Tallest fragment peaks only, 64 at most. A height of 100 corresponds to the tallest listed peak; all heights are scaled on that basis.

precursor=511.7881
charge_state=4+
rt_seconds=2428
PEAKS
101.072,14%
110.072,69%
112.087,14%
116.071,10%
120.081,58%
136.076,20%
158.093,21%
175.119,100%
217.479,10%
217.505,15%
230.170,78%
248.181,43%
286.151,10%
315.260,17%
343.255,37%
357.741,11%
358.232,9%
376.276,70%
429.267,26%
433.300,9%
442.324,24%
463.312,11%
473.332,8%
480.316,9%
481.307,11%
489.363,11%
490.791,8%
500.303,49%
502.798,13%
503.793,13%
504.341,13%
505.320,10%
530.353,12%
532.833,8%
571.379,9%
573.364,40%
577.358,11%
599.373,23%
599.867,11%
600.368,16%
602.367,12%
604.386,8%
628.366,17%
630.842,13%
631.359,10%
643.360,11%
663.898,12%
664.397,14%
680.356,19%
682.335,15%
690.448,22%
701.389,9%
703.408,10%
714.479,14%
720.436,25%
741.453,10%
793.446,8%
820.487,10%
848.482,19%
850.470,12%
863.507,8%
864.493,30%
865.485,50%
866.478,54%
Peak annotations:
m/z 376.276: y1 +K[+229.1629]
m/z 628.366: y3 +DH
m/z 741.453: y4 +L
m/z 630.842: y9 2+
m/z 358.232: b1 +[+229.1629]-Q
m/z 429.267: b2 +A
m/z 500.303: b3 +A
m/z 599.373: b4 +V
m/z 571.379: a4
m/z 101.072: imm. Q
m/z 110.072: imm. H
m/z 120.081: imm. F
m/z 230.170: whole tag
Plausible peptides: {"[+229.1629]-QAAVGQGDFSLLDHK[+229.1629]": "high"}
PTMs: a TMT 6/10/11-plex tag on the N-terminus and a TMT 6/10/11-plex tag on K15
Monoisotopic mass: 2043.1155 Da
Precursor mass error: +3.8 ppm
Explained intensity: 33%
Cleavages seen: 8 of 14
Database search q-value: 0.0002
Protein: Thymidine phosphorylase (Sco2, A0A8I5ZWG1)
Position in protein: 88-102
Taxon: Rattus norvegicus
Measured neutral mass: 2043.123 Da
Order not shown by the fragments: G5-Q6, G7-L11, D13-H14

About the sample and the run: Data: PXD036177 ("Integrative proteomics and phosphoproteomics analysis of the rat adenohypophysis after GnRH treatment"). This sample is of Rattus norvegicus origin. The sample: material: adenohypophysis; multiplexed conditions: negative control and GnRH (gonadorelin) treated. The digest was prepared with trypsin. Recorded with HCD fragmentation (instrument: Q Exactive HF).